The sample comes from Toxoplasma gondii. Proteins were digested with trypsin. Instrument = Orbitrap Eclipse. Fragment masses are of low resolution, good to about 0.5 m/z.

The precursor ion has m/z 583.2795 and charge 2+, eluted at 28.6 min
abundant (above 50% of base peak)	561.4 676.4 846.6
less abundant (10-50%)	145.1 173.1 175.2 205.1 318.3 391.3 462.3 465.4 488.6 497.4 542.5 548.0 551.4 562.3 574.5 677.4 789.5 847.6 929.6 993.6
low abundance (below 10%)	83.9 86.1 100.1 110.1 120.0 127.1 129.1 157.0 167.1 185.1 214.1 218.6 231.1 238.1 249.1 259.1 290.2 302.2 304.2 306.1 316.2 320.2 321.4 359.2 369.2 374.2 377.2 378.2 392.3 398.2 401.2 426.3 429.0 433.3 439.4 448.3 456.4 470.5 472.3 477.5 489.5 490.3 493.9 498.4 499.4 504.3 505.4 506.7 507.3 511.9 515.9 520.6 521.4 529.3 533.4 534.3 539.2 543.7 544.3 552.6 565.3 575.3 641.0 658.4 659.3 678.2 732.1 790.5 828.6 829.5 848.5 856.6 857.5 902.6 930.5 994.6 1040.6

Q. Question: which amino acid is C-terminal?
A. R = arginine.

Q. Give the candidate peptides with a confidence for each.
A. ATM(+15.99)GLDGLSER
Estimated probability: 0.99

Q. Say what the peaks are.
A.
* 86.1 = imm(L/I)
* 145.1 = a2+
* 173.1 = b2+
* 175.2 = y1+
* 302.2 = b3-H2O+
* 304.2 = y2+
* 320.2 = b3+
* 359.2 = b4-H2O+
* 374.2 = y3-NH3+
* 377.2 = b4+
* 378.2 = b4+ 13C
* 391.3 = y3+
* 392.3 = y3+ 13C
* 462.3 = a5+
* 472.3 = b5-H2O+
* 490.3 = b5+
* 497.4 = y9++
* 504.3 = y4+
* 505.4 = y4+ 13C
* 548.0 = y10++
* 561.4 = y5+
* 562.3 = y5+ 13C
* 574.5 = precursor-H2O++
* 658.4 = y6-H2O+
* 676.4 = y6+
* 677.4 = y6+ 13C
* 789.5 = y7+
* 790.5 = y7+ 13C
* 828.6 = y8-H2O+
* 846.6 = y8+
* 847.6 = y8+ 13C
* 993.6 = y9+
* 994.6 = y9+ 13C

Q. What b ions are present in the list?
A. b2, b3, b4 and b5.

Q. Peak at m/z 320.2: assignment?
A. m/z 320.2 is labelled b3+, which refers to the first 3 residues (ATM), charge 1+.

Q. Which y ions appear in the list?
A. y1, y2, y3, y4, y5, y6, y7, y8, y9 and y10.